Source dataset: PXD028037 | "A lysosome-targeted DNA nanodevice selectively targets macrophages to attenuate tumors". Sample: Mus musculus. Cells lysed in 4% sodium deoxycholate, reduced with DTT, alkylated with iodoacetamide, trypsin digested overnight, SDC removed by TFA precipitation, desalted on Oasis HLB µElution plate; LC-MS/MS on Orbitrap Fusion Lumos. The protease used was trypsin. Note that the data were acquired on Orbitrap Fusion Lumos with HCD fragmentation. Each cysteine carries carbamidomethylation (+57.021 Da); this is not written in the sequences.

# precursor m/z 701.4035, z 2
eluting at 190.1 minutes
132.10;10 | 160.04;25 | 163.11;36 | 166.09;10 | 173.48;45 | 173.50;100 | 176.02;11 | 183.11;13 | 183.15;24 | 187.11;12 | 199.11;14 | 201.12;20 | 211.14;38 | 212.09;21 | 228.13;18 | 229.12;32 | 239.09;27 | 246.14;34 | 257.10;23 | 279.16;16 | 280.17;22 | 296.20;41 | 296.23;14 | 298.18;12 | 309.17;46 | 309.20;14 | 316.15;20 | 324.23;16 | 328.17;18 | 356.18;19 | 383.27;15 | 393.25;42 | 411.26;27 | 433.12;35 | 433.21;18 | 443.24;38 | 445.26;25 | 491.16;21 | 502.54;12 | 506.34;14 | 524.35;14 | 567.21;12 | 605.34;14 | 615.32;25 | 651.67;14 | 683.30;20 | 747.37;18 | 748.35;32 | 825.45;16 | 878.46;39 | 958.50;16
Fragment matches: 132.10: y1 | 183.11: b2-H2O | 201.12: b2 | 228.13: y2-H2O | 229.12: y2-NH3 | 246.14: y2 | 296.20: b3-H2O | 324.23: internal LPL | 383.27: a4 | 393.25: b4-H2O | 411.26: b4 | 433.21: internal PTFS | 506.34: b5-H2O | 524.35: b5 | 878.46: y8
Sequence: ISLPLPTFSSLNL
Reliability: probable, 90%
PTMs: none
Molecular formula: C66H108N14O19
Theoretical neutral mass: 1400.7915 Da
Matched intensity: 29%
Organism: Mus musculus
Precursor neutral mass: 1400.792 Da
Order not fixed by the main ion series: I1-S2, L3-P4, P6-L11